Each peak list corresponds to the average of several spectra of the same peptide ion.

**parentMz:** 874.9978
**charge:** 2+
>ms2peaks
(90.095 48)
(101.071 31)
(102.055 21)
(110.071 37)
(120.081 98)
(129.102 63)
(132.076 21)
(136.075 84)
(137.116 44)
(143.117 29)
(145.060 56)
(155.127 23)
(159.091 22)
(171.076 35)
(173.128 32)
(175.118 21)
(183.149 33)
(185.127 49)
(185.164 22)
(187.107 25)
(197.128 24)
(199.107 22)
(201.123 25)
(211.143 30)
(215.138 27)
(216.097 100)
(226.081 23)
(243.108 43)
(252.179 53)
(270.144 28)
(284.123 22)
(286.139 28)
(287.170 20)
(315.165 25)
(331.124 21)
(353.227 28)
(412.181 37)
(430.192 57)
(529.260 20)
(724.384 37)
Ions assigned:
| m/z | ion |
|---|---|
| 155.127 | y1 |
| 252.179 | y2 |
| 353.227 | y3 |
| 145.060 | b2 |
| 216.097 | b3 |
| 315.165 | b4 |
| 430.192 | b5 |
| 529.260 | b6 |
| 137.116 | y1-18 |
| 412.181 | b5-18 |
| 287.170 | a4 |
| 286.139 | int AVD |
Suggested sequence: SGAVDVIVVDSVAALTPK[Label:13C(6)15N(2)]
Probability correct: 90%
PTMs: a heavy SILAC label on K18
Monoisotopic mass: 1747.9811 Da
Explained intensity: 34%
Bonds covered: 8 of 17
Residues whose order the peaks leave open: S1-G2, I7-L15

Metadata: Organism(s): Escherichia coli. Acquired with HCD fragmentation.